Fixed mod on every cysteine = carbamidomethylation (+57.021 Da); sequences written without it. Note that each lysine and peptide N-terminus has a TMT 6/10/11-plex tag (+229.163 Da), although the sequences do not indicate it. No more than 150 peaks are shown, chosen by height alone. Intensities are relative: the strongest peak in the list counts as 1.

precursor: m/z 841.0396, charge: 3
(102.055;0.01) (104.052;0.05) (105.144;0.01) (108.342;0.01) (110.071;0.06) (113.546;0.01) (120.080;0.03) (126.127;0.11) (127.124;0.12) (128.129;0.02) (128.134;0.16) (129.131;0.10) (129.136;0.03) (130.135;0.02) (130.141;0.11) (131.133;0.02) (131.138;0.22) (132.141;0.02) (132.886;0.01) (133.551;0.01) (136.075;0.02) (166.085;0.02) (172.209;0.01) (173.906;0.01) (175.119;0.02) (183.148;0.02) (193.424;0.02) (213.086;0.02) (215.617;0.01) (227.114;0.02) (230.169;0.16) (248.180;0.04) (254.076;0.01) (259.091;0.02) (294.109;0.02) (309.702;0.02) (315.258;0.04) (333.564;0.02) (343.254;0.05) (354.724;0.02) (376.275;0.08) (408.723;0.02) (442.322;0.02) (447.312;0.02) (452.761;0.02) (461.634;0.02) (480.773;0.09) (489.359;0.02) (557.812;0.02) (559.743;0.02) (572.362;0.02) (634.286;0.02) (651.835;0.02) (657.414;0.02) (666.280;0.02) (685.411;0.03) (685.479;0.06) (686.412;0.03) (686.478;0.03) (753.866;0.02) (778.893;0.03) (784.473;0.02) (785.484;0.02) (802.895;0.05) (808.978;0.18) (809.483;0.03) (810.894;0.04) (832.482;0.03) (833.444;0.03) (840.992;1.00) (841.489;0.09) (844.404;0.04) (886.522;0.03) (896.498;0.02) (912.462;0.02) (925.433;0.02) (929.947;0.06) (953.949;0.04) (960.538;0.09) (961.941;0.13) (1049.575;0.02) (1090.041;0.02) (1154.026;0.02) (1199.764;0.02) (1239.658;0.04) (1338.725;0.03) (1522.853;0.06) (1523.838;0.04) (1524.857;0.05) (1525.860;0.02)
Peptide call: EEKDPGMGGM[+15.9949]GGMGGGMGGGMF
Est. probability: 40%
Also possible: EEKDPGMGGMGGMGGGMGGGM[+15.9949]F (20%); EEKDPGMGGMGGMGGGM[+15.9949]GGGMF (15%); EEKDPGM[+15.9949]GGMGGMGGGMGGGMF (10%); something unlisted (15%)
The fragments leave the site open.
Species: Felis catus | Observed mass: 2520.097 Da
Ions assigned (best match): imm(E) 102.055, imm(M) 104.052, imm(F) 120.080, reporter 126.127, reporter 127.124, reporter 128.129, reporter 128.134, reporter 129.131, reporter 129.136, reporter 130.135, reporter 130.141, reporter 131.133, reporter 131.138, reporter isotope 132.141, y1 166.085, intact tag 230.169, b4^2+ 480.773, b6^2+ 557.812, b8^2+ 651.835, b10^2+ 753.866, b12^2+ 810.894, b4 960.538, b16^2+ 961.941

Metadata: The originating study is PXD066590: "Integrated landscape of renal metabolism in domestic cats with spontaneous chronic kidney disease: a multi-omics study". Sample organism: Felis catus. Enzymatic digestion was performed using trypsin. Measured on Orbitrap Fusion Lumos.